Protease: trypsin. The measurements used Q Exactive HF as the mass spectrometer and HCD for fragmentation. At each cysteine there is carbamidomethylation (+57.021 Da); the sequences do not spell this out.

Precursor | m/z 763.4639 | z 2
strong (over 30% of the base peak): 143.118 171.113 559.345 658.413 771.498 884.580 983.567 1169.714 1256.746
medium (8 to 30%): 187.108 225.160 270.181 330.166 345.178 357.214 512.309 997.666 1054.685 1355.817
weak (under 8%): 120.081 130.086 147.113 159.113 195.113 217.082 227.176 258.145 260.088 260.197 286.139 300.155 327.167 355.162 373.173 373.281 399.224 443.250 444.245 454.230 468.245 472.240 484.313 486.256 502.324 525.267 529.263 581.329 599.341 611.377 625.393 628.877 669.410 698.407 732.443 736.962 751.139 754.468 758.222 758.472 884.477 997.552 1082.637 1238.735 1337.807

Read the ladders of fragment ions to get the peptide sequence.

The precursor ion (m/z 763.4639, charge 2+) has a neutral mass of 1524.913 Da.

y ladder, read from the C-terminal end, beginning with water plus a proton (19.018):
y1 147.113: +128.095 = K
y2 260.197: +113.084 = L/I
y3 373.281: +113.084 = L/I
y4 502.324: +129.043 = E
y5 559.345: +57.021 = G
y6 658.413: +99.068 = V
y7 771.498: +113.085 = L/I
y8 884.580: +113.082 = L/I
y9 997.666: +113.086 = L/I
y10 1054.685: +57.019 = G
y11 1169.714: +115.029 = D
y12 1256.746: +87.032 = S
y13 1355.817: +99.071 = V
The whole peptide (MH+) lies 170.10 above the last y ion, matching a gap that fits A + V, or G + L/I (order open)

b series, N-terminal residue first, counted from a proton (1.007):
b2 171.113: +170.106 = a gap that fits A + V, or G + L/I (order open)
b3 270.181: +99.068 = V
b4 357.214: +87.033 = S
b5 472.240: +115.026 = D
b6 529.263: +57.023 = G

The steps fix [170.106 Da]VSDGLLLVGELLK, where a mass stands for residues that they leave open. Each L may be isoleucine.

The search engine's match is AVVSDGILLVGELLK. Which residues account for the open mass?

Gap 170.106 -> AV (170.106)
Calculated mass 1524.913 Da; observed 1524.913 Da.

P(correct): 0.99
Labelled peaks:
130.09  y1-NH3
143.12  a2
147.11  y1
159.11  int(VS-CO)
171.11  b2
187.11  int(VS)
227.18  int(IL)
260.09  int(SDG)
260.20  y2
270.18  b3
286.14  int(DGI)
300.16  int(GEL)
357.21  b4
373.17  int(SDGI)
373.28  y3
399.22  int(DGIL)
444.25  a5
454.23  b5-H2O
472.24  b5
484.31  y4-H2O
502.32  y4
529.26  b6
559.35  y5
628.88  y12++
658.41  y6
669.41  y13-H2O++
771.50  y7
884.58  y8
997.67  y9
1054.69  y10
1169.71  y11
1238.74  y12-H2O
1256.75  y12
1337.81  y13-H2O
1355.82  y13
Probably mixed in: TDLIVPIGEWILR, 2+, precursor 762.94. Ions: b2 217.08, b3 330.17, b4 443.25, y8 983.57, y9 1082.64